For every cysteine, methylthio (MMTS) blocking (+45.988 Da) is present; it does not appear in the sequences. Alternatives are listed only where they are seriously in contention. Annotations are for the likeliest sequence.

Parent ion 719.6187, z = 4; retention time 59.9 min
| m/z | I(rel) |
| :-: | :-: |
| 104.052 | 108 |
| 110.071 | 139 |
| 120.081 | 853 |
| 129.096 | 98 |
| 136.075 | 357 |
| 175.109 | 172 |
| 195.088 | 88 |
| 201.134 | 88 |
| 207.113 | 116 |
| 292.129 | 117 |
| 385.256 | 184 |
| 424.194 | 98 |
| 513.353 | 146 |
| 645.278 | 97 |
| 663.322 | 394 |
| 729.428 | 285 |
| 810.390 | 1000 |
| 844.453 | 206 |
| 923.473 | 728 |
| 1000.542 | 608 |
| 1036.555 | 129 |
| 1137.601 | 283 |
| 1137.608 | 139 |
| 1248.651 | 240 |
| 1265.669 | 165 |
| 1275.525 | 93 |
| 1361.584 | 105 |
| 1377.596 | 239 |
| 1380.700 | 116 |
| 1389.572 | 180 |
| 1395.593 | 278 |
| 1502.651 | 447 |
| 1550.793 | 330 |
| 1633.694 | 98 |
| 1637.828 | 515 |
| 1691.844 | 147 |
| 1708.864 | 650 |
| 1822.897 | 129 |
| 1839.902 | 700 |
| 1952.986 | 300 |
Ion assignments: 385.256 y3 +PLR | 513.353 y4 +K | 729.428 y6 +SE | 844.453 y7 +D | 1000.542 y9 +GV | 1137.601 y10 +H | 1265.669 y11 +Q | 1380.700 y12 +D | 1550.793 y14 +GL | 1637.828 y15 +S | 1708.864 y16 +A | 1839.902 y17 +M | 1952.986 y18 +L | 195.088 b2 +GH | 424.194 b4 +QT | 663.322 b7 +PAA | 810.390 b8 +F | 923.473 b9 +L | 1036.555 b10 +L | 1691.844 y16-17 | 104.052 imm. M | 110.071 imm. H | 120.081 imm. F
Likeliest peptide: GHQTPAAFLLMASGLDQHGVDSEKPLR, confident
Molecular formula: C125H199N37O39S | Calculated monoisotopic mass: 2874.4447 Da | Precursor mass error: +0.4 ppm | Share of listed intensity explained: 73% | Measured neutral mass: 2874.446 Da

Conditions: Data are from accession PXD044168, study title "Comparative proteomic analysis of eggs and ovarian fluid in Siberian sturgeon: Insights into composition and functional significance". The biological material was derived from Acipenser baerii. Digested with trypsin. The instrument was Orbitrap Exploris 480.